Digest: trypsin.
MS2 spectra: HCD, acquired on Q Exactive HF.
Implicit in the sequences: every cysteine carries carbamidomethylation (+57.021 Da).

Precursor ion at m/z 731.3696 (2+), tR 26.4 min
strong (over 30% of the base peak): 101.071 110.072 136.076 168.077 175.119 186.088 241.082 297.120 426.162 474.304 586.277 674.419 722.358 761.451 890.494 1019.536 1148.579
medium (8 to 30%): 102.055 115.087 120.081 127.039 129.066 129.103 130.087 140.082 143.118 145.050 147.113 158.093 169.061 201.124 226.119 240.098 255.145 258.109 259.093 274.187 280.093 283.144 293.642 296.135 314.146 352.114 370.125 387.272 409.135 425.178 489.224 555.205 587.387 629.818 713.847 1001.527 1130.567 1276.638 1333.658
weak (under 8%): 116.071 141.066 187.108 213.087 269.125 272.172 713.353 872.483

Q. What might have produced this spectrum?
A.
1. QGQEEESSISIVR | 99%

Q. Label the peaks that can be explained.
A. precursor-H2O 2+ = 722.36; b3-NH3 = 297.12; y7 = 761.45; y1 = 175.12; y8 = 890.49; y4 = 474.30; a1 = 101.07; y9 = 1019.54; b2 = 186.09; y10 = 1148.58; int(EE-H2O) = 241.08; y6 = 674.42; b2-H2O = 168.08; b4-NH3 = 426.16; y2 = 274.19; int(QE) = 258.11; int(EE) = 259.09; b2-NH3 = 169.06; b3 = 314.15; y5 = 587.39; immonium E = 102.06; b3-H2O = 296.14; int(SI) = 201.12; a2 = 158.09; b5-NH3 = 555.21; y3 = 387.27; y11-H2O 2+ = 629.82; b4-H2O = 425.18; int(QE-H2O) = 240.10; y9-H2O = 1001.53; y10-H2O = 1130.57; y12 = 1333.66; y11 = 1276.64; y8-H2O = 872.48